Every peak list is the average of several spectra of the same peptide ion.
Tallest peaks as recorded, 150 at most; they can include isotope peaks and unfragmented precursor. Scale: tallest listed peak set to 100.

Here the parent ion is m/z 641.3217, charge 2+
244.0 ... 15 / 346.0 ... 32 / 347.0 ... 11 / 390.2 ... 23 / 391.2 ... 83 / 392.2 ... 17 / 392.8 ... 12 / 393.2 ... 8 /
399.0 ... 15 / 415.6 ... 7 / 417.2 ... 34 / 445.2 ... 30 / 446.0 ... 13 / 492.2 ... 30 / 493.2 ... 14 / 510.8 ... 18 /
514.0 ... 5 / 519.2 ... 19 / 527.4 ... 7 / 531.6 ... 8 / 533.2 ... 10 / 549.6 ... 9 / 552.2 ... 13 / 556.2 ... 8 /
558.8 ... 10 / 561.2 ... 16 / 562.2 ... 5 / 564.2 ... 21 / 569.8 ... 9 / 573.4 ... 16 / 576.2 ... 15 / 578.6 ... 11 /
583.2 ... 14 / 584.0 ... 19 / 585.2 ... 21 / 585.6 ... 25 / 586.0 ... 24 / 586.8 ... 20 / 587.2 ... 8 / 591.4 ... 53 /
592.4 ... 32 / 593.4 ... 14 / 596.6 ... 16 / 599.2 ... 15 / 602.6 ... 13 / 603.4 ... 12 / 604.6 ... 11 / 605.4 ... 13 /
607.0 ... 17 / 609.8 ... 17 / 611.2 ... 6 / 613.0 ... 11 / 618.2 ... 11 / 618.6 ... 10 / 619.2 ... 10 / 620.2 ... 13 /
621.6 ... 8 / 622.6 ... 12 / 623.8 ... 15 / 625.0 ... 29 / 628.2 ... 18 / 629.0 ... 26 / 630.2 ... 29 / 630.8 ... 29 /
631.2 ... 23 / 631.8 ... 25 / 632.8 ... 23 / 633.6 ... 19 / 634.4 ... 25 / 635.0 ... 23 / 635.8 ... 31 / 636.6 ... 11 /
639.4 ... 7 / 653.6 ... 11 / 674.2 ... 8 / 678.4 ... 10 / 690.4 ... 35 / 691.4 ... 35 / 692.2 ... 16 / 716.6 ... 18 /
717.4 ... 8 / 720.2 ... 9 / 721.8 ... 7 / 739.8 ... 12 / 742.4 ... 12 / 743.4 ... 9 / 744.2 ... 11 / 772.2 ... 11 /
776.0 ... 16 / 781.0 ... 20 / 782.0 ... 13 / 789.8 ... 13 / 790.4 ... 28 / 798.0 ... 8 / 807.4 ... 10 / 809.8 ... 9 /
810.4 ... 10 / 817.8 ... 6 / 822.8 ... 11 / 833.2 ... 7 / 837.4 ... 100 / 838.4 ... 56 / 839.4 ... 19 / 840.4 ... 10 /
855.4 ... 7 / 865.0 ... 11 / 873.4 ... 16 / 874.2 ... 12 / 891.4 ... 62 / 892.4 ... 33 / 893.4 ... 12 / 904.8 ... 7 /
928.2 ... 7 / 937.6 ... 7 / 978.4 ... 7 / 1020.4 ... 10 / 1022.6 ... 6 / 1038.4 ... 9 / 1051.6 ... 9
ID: DDDVFVVTFPK
Posterior probability: 0.99
Modified residues: none; Monoisotopic mass: 1280.6289 Da; Intensity explained: 34%
Peak annotations: 244.0 y2, 391.2 y3, 492.2 y4, 591.4 y5, 690.4 y6, 837.4 y7, 1051.6 y9, 346.0 b3, 445.2 b4, 691.4 b6, 790.4 b7, 891.4 b8, 1038.4 b9, 873.4 b8-H2O, 1020.4 b9-H2O, 417.2 a4, 392.2 y3 isotope, 493.2 y4 isotope, 838.4 y7 isotope, 892.4 b8 isotope

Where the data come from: Source organism: Danio rerio. Fragmented using CID. Low-resolution MS/MS; allow 0.5 m/z on fragment masses.